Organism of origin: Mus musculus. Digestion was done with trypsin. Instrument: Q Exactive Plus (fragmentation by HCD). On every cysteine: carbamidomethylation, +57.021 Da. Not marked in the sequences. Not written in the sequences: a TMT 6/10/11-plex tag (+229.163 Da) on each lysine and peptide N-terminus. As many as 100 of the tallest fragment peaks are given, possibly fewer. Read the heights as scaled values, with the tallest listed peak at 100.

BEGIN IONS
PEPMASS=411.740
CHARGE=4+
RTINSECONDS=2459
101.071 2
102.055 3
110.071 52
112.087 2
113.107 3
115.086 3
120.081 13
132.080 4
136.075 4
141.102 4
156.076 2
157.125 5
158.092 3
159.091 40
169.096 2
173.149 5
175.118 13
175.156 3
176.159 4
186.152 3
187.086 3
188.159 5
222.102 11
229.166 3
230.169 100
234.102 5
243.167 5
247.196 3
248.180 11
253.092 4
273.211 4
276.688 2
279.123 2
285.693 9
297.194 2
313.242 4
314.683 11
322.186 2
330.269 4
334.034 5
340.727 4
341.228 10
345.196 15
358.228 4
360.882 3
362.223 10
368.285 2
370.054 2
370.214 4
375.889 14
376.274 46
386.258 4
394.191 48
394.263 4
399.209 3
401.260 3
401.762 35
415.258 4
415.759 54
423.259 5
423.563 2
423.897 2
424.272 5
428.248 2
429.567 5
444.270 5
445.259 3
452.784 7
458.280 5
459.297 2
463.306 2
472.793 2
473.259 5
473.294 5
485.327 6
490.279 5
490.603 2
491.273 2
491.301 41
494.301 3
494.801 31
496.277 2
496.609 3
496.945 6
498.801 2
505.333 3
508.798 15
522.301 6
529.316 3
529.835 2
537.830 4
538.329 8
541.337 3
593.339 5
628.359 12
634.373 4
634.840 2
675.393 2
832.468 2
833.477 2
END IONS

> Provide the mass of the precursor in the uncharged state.
Neutral mass: 1642.931 Da; formula: (m/z − 1.00728) × 4.

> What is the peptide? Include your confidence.
  DQKWHDK: very high

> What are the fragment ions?
230.169: whole tag
415.759: b3++
110.071: immonium H
376.274: y1
491.301: y2
159.091: immonium W
345.196: b1
508.798: b4++
628.359: y3
314.683: y3++
473.294: y2-H2O
399.209: y4-NH3++
445.259: a2
634.840: b6++
101.071: immonium Q
423.897: b6+++ 13C
423.563: b6+++

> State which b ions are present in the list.
b1, b3, b4 and b6.

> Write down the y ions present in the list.
y1, y2 and y3.

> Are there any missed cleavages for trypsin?
1 missed: after K3.